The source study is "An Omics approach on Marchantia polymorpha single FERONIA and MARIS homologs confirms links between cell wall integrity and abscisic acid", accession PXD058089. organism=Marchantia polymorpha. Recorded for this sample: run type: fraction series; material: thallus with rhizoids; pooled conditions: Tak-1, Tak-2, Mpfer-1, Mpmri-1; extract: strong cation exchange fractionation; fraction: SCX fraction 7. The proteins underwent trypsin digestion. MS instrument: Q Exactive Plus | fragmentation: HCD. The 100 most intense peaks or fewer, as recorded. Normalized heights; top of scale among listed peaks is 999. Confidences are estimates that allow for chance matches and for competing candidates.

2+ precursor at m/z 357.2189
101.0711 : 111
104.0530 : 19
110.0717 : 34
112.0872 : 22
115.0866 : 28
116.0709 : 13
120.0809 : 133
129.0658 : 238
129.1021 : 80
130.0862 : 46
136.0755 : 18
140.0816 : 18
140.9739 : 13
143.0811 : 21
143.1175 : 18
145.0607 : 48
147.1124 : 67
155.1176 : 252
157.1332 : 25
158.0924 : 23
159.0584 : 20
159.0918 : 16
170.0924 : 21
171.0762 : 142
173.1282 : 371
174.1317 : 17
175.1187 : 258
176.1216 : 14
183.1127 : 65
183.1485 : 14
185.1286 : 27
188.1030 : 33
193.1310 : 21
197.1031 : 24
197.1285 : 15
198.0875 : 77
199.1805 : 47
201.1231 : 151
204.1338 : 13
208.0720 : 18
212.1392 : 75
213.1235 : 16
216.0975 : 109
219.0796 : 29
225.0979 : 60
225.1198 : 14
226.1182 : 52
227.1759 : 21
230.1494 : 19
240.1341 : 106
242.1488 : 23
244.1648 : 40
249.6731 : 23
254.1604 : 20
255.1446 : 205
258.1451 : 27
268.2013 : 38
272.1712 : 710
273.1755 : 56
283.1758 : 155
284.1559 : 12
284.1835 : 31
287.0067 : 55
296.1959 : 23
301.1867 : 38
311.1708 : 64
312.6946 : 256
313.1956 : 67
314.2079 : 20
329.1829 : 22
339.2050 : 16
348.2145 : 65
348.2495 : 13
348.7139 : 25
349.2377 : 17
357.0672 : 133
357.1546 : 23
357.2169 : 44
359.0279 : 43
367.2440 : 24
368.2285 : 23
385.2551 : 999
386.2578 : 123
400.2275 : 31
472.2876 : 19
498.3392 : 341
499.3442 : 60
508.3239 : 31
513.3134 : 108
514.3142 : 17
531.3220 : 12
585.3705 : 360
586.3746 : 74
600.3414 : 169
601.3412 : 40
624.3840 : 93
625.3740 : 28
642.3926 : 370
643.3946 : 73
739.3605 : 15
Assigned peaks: 175.12 y1 +R, 272.17 y2 +P, 385.26 y3 +I, 498.34 y4 +I, 249.67 y4++, 585.37 y5 +S, 642.39 y6 +G, 129.07 b2 +AG, 216.10 b3 +S, 329.18 b4 +I, 158.09 y1-NH3, 254.16 y2-H2O, 255.14 y2-NH3, 367.24 y3-H2O, 368.23 y3-NH3, 284.18 y5-H2O++, 624.38 y6-H2O, 312.69 y6-H2O++, 198.09 b3-H2O, 311.17 b4-H2O, 101.07 a2, 188.10 a3, 301.19 a4, 348.21 precursor-H2O++, 357.22 precursor++, 145.06 int(GS), 173.13 int(SI-CO), 183.11 int(SI-H2O), 199.18 int(II-CO), 201.12 int(SI), 227.18 int(II), 240.13 int(GSI-H2O), 258.15 int(GSI), 296.20 int(SII-H2O), 314.21 int(SII), 112.09 R-NH3 immonium, 174.13 int(SI-CO) M+1, 176.12 y1 M+1, 273.18 y2 M+1, 313.20 y6-H2O++ M+1, 348.71 precursor-H2O++ M+1, 386.26 y3 M+1, 499.34 y4 M+1, 586.37 y5 M+1, 643.39 y6 M+1
Proposed peptide: AGSIIPR [firm, 99%]
PTMs: none
Formula: C31H56N10O9
Error: +0.1 ppm
Bond coverage: 6 of 6
Protein match: Probable glucan 1,3-alpha-glucosidase (AXG93_2139s1020, A0A176WKH6)
Residues: 801-807
Observed mass: 712.423 Da